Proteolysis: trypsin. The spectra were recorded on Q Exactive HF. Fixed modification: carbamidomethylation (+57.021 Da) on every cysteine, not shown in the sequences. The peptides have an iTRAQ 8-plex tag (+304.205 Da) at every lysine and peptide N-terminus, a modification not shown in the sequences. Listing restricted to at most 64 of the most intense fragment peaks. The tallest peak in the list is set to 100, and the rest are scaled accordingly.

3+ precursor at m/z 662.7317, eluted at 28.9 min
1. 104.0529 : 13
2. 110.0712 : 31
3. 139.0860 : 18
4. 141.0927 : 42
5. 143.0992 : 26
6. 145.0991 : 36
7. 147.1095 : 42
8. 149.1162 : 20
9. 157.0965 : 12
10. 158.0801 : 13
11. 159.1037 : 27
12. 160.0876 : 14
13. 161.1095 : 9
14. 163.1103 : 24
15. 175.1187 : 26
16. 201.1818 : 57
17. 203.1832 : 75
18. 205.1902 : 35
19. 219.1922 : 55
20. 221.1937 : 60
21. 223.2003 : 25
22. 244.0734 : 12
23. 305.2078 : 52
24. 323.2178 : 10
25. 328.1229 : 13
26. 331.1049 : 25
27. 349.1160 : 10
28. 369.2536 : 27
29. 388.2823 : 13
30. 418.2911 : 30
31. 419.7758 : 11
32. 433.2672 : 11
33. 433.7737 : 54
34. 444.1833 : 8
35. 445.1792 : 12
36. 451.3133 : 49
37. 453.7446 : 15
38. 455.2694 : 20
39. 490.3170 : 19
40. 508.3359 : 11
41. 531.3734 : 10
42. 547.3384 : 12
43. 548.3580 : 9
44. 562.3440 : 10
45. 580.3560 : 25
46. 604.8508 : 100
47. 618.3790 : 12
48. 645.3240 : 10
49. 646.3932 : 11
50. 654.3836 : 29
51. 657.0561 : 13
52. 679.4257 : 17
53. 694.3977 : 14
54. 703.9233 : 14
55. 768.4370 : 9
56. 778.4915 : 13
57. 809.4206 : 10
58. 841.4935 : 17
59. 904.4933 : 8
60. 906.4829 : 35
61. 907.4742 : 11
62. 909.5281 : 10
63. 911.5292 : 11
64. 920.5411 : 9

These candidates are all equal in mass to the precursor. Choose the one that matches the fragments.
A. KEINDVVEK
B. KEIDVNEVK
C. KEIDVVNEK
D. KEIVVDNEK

Option: A; peptide: KEINDVVEK.

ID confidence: 0.90
Labelled peaks:
b5^2+ 604.85
b2^2+ 433.77
tag ion 305.21
y1 451.31
b6^2+ 654.38
b1^2+ 369.25
y2 580.36
b3^2+ 490.32
y3 679.43
b7^2+ 703.92
y4 778.49
prec-NH3^3+ 657.06
b4^2+ 547.34
y2-H2O 562.34
b8^2+ 768.44